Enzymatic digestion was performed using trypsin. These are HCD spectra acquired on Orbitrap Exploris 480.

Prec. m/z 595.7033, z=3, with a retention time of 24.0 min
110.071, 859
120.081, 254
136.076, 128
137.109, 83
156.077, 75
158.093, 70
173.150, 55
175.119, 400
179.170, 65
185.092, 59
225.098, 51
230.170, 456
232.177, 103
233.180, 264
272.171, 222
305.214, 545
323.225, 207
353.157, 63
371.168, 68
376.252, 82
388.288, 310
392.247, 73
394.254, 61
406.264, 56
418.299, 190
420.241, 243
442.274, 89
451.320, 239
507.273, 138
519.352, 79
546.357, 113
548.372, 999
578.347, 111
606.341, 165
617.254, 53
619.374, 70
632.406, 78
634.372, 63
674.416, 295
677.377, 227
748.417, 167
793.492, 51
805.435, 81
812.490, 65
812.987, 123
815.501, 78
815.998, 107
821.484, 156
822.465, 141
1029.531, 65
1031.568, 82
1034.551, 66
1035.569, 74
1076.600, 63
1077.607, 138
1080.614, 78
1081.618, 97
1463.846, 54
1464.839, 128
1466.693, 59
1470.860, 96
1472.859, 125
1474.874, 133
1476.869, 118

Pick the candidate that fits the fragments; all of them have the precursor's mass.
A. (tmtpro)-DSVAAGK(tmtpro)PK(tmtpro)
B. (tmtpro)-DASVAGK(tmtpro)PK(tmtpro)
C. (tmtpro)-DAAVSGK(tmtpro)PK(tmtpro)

It's A: (tmtpro)-DSVAAGK(tmtpro)PK(tmtpro).

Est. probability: 0.99
Marked peaks: 451.320 -> y1 | 548.372 -> y2 | 519.352 -> y4(2+) | 420.241 -> b1 | 507.273 -> b2 | 606.341 -> b3 | 677.377 -> b4 | 748.417 -> b5 | 805.435 -> b6 | 619.374 -> b7(2+) | 546.357 -> y5-17(2+) | 392.247 -> a1 | 578.347 -> a3 | 632.406 -> internal AAGK(tmtpro) | 305.214 -> intact tag